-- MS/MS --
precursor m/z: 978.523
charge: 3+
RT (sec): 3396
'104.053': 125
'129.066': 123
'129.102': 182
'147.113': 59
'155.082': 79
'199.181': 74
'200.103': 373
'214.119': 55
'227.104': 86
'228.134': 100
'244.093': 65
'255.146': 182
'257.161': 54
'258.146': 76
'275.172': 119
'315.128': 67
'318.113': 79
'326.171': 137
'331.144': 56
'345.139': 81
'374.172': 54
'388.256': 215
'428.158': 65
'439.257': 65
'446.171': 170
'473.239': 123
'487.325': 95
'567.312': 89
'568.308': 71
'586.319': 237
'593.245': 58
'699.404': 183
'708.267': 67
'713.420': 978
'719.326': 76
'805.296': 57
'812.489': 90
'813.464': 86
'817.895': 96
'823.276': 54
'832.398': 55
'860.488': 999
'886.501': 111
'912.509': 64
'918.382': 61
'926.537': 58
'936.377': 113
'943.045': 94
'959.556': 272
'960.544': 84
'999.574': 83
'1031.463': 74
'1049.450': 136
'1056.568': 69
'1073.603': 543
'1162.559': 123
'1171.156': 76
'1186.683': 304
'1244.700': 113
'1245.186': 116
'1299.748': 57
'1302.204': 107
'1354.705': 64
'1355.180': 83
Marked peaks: 147.113 is y1, 275.172 is y2, 388.256 is y3, 487.325 is y4, 713.420 is y6, 860.488 is y7, 959.556 is y8, 1073.603 is y9, 1186.683 is y10, 886.501 is y15(2+), 943.045 is y16(2+), 1171.156 is y20(2+), 1244.700 is y21(2+), 1302.204 is y22(2+), 129.066 is b2, 200.103 is b3, 331.144 is b4, 446.171 is b5, 593.245 is b6, 708.267 is b7, 936.377 is b9, 817.895 is b15(2+), 129.102 is y1-18, 257.161 is y2-18, 258.146 is y2-17, 1056.568 is y9-17, 428.158 is b5-18, 214.119 is int NV, 227.104 is int PE, 228.134 is int LN, 244.093 is int NE, 318.113 is int AMD, 326.171 is int PEV, 345.139 is int TNE, 374.172 is int FPE, 439.257 is int PEVL, 473.239 is int KTNE, 567.312 is int PEVLQ, 104.053 is immonium M
Peptide call: AGAMDFDDLLLKTNELLNVFPEVLQK, confident
Elemental formula: C133H213N31O41S
Explained intensity: 74%
Cleavages seen: 19 of 25
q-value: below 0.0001
Protein match: DNA 3'-5' helicase (Celly_2771, F0RB11)
Residues: 189-214
Observed mass: 2932.547 Da
Residues whose order the peaks leave open: A1-G2, D8-L9, K12-E15, P21-E22

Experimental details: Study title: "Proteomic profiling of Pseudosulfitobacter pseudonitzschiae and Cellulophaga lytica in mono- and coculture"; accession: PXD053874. Species listed for the study: Cellulophaga lytica and Pseudosulfitobacter pseudonitzschiae. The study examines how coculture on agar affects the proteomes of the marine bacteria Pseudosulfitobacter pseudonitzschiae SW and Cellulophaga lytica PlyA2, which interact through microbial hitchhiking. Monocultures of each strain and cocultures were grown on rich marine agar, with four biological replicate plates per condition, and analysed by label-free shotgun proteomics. Experimental condition: material: cells from agar colonies; medium: RMAR agar (1.2% agar). Protease used: trypsin. The measurements used Orbitrap Exploris 480 as the mass spectrometer and HCD for fragmentation.